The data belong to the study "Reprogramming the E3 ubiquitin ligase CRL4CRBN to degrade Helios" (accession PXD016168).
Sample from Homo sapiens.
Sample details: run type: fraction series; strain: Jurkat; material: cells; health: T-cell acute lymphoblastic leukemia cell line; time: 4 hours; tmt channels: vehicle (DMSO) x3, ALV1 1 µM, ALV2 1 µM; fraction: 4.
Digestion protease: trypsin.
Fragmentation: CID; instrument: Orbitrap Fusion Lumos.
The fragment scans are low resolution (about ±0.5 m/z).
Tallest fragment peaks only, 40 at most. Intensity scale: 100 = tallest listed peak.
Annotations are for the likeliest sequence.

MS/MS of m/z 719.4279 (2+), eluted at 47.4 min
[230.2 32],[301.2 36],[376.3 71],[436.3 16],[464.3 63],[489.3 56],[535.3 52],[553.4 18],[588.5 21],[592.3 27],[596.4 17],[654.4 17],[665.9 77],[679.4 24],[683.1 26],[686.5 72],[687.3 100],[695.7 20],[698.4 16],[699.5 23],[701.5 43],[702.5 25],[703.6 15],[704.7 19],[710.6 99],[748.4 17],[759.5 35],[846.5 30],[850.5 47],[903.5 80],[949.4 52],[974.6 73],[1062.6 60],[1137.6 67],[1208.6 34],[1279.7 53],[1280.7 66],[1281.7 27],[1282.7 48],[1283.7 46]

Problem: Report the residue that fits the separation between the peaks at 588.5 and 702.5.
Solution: The gap equals 114.0 and corresponds to asparagine (N), which has a residue mass of 114.0.

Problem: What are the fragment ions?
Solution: 301.2 -> b1, 376.3 -> y1, 436.3 -> a2, 464.3 -> b2, 489.3 -> y2, 535.3 -> b3, 588.5 -> y3, 592.3 -> b4, 679.4 -> b5, 702.5 -> y4, 703.6 -> y4+i, 710.6 -> precursor-H2O²⁺, 759.5 -> y5, 846.5 -> y6, 850.5 -> b7, 903.5 -> y7, 949.4 -> b8, 974.6 -> y8, 1062.6 -> b9, 1137.6 -> y9

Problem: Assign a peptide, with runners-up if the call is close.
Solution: (tmt)-AYAGSGNVLK(tmt)
Certainty: near certain, 99%

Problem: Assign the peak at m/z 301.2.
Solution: At m/z 301.2: b1, corresponding to the first residue (A), charge 1+.

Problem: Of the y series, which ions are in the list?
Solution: y1, y2, y3, y4, y5, y6, y7, y8 and y9.

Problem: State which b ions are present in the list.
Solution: b1, b2, b3, b4, b5, b7, b8 and b9.